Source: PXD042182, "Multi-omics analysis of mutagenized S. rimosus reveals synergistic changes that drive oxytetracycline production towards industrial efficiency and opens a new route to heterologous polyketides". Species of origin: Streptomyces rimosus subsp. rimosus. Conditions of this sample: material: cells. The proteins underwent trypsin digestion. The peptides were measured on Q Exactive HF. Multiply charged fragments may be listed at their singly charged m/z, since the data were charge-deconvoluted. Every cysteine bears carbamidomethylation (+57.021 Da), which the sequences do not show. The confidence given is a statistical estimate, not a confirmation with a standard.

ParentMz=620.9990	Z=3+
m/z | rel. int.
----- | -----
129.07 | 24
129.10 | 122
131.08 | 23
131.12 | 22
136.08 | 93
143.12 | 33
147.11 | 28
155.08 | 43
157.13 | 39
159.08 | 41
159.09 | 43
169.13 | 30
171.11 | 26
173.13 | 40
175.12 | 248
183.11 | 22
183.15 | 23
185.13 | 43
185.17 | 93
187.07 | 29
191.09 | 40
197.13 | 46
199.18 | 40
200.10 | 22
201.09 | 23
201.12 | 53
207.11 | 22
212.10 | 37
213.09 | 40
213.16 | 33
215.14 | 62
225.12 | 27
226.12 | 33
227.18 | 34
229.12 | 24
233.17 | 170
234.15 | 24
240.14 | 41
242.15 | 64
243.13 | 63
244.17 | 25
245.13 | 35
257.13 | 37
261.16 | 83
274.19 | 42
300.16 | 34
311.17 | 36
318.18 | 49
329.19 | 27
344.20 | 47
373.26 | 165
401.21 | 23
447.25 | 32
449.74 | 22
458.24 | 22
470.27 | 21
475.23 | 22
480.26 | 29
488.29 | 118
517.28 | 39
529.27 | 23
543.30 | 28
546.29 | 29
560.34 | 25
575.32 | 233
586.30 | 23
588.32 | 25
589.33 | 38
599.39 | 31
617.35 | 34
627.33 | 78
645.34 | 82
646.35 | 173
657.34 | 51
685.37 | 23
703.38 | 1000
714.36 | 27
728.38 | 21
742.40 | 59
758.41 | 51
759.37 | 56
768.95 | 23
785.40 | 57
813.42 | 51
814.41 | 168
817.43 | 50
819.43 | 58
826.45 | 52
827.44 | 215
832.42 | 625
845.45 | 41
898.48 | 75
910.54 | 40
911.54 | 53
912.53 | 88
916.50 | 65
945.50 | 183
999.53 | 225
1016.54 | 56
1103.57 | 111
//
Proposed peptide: LFGAGAAGLSALEGASDVVR
Posterior probability: 99%
Mods: none
Elemental formula: C81H133N23O27
Monoisotopic mass: 1859.9741 Da
Share of listed intensity explained: 67%
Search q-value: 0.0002
Source protein: Transporter (SRIMR7_15785, A0ABY3Z005)
Protein positions: 217-236
Taxon: Streptomyces rimosus
Peak labels:
  703.38 y7
  832.42 y8
  175.12 y1
  575.32 y5
  827.44 b10-H2O
  945.50 y9
  646.35 y6
  233.17 a2
  814.41 y8-H2O
  373.26 y3
  488.29 y4
  1103.57 y11
  261.16 b2
  645.34 b8
  627.33 b8-H2O
  898.48 b11-H2O
  916.50 b11
  242.15 int(AGL)
  243.13 int(LE)
  215.14 int(LE-CO)
  1016.54 y10
  201.12 int(LS)
  318.18 b3
  185.13 int(AL)
  274.19 y2
  845.45 b10
  159.08 int(SA)
  173.13 int(LS-CO)
  517.28 b6
  157.13 int(AL-CO)
  257.13 int(GAGA)
  300.16 int(LEG)
  143.12 int(GL-CO)
  187.07 int(EG)
  329.19 int(AGLS)
  225.12 int(LE-H2O)
  171.11 int(GL)
  588.32 b7
  129.07 int(GA)
  131.08 int(SA-CO)
  685.37 y7-H2O
  200.10 int(AGA)
  183.11 int(LS-H2O)
  470.27 y4-H2O
  728.38 y16-NH3++